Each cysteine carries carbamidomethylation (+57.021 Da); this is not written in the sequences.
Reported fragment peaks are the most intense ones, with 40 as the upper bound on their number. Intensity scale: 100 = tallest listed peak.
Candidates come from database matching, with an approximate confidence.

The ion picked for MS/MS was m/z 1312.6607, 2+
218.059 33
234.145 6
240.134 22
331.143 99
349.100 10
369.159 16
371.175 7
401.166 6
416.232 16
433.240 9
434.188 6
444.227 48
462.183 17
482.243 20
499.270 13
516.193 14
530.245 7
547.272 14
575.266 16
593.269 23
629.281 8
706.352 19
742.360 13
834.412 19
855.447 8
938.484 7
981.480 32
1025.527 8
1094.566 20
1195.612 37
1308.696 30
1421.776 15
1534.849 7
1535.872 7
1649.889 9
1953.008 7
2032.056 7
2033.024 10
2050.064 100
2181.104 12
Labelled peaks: 218.06 b2 | 234.15 y2 | 331.14 b3 | 401.17 internal PSSE | 416.23 a4 | 433.24 y4 | 444.23 b4 | 516.19 internal PSSED | 547.27 a5 | 575.27 b5 | 593.27 y5 | 629.28 internal PSSEDL | 706.35 y6 | 834.41 y7 | 981.48 y8 | 1025.53 y18^2 | 1094.57 y9 | 1195.61 y10 | 1308.70 y11 | 1421.78 y12 | 1649.89 y14 | 1953.01 y17 | 2032.06 b18 | 2033.02 y18-17 | 2050.06 y18 | 2181.10 y19
Rank 1: GCLLMPSSEDLLLTLFQLCAQSK
P(correct): 99%
Mods: only the fixed ones
Chemical formula: C114H190N28O36S3
Theoretical neutral mass: 2623.3060 Da
Precursor mass error: +0.3 ppm
Share of listed intensity explained: 79%
Backbone bonds with an ion: 16 of 22
Protein match: E3 ubiquitin-protein ligase listerin (LTN1, O94822)
Organism: Homo sapiens

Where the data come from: Sample source (organism): Homo sapiens. What were the spectra measured on? Q Exactive.